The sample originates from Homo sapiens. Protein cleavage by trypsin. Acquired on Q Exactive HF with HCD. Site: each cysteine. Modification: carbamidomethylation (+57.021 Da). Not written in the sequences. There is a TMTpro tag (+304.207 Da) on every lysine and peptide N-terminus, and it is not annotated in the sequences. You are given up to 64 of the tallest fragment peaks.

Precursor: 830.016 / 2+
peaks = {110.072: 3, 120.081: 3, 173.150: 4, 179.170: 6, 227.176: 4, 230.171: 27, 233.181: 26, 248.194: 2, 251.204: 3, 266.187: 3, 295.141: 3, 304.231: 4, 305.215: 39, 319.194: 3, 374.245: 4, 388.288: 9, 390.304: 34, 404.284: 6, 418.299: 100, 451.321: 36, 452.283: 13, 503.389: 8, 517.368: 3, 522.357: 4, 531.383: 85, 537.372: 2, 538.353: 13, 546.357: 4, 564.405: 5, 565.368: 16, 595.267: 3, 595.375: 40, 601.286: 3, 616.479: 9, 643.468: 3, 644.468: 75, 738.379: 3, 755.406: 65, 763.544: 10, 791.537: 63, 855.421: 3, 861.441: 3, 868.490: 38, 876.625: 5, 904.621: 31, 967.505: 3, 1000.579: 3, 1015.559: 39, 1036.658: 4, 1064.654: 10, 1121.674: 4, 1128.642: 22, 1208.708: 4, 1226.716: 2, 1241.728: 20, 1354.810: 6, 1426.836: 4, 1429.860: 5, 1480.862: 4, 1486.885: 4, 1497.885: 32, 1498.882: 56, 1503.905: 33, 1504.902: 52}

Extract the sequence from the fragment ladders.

The precursor appears at m/z 830.016 with charge 2+; its neutral mass is 1658.017 Da.

y series from the C-terminal end, starting value H2O + H+ (19.018):
y1 451.321: +432.303 = K(+304.21)
y2 538.353: +87.032 = S
y3 595.375: +57.022 = G
y4 755.406: +160.031 = C(+57.02)
y5 868.490: +113.084 = L/I
y6 1015.559: +147.069 = F
y7 1128.642: +113.083 = L/I
y8 1241.728: +113.086 = L/I
Gap between the last y ion and the whole peptide (MH+): 417.30 = L/I with the terminal +304.21

b ions read from the N-terminal end; the starting point is a proton (1.007):
b1 418.299: +417.292 = L/I with the terminal +304.21
b2 531.383: +113.084 = L/I
b3 644.468: +113.085 = L/I
b4 791.537: +147.069 = F
b5 904.621: +113.084 = L/I
b6 1064.654: +160.033 = C(+57.02)
b7 1121.674: +57.020 = G
b8 1208.708: +87.034 = S
Remaining mass between the last b ion and MH+ - H2O: 432.31 = K(+304.21)

The peptide in the match is LLLFICGSK, at 1658.009 Da by calculation. Caveat: nothing in these steps tells L from I.

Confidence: 99%
Annotation: 120.08: F immonium, 227.18: int LL, 305.22: intact tag, 374.25: int LLF, 390.30: a1, 418.30: b1, 451.32: y1, 503.39: a2, 531.38: b2, 538.35: y2, 595.38: y3, 616.48: a3, 644.47: b3, 738.38: y4-17, 755.41: y4, 763.54: a4, 791.54: b4, 868.49: y5, 876.63: a5, 904.62: b5, 1015.56: y6, 1036.66: a6, 1064.65: b6, 1121.67: b7, 1128.64: y7, 1208.71: b8, 1241.73: y8